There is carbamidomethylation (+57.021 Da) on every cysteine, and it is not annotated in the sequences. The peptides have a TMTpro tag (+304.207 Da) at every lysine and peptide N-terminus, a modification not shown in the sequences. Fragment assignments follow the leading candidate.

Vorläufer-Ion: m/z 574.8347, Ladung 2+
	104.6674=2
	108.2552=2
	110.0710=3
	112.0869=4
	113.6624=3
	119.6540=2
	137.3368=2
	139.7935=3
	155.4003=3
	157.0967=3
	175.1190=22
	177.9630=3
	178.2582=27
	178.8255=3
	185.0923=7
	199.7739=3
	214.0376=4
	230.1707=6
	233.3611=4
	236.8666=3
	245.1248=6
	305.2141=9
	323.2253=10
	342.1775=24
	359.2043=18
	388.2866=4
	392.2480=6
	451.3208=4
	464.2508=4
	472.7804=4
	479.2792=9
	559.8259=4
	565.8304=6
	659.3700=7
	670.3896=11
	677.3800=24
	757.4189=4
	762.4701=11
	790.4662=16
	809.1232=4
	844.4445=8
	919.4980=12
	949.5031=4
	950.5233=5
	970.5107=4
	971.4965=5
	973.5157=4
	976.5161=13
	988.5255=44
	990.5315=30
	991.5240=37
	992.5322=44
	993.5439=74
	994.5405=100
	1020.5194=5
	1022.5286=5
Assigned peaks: 175.1190 y1 +R, 359.2043 y3 +PS, 670.3896 y6 +PTI, 757.4189 y7 +S, 392.2480 b1 +S, 479.2792 b2 +S, 677.3800 b4 +PT, 790.4662 b5 +I, 245.1248 y2-NH3, 342.1775 y3-NH3, 659.3700 b4-H2O, 762.4701 a5, 565.8304 prec-H2O^2+, 112.0869 imm. R-NH3, 305.2141 intact tag
Putative peptide: SSPTIPSR
Certainty: almost certain, 98%
Modified residues: only the fixed ones
Theoretical neutral mass: 1147.6522 Da
Error: +2.3 ppm
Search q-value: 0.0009
Organism: Mus musculus
Order not shown by the fragments: P3-T4, P6-S7

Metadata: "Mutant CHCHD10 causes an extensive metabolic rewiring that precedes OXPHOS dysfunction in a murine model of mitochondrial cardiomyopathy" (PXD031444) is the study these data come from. Sample: Mus musculus. The sample: material: heart. enzyme=trypsin. Spectra were recorded on Orbitrap Fusion Lumos using HCD fragmentation.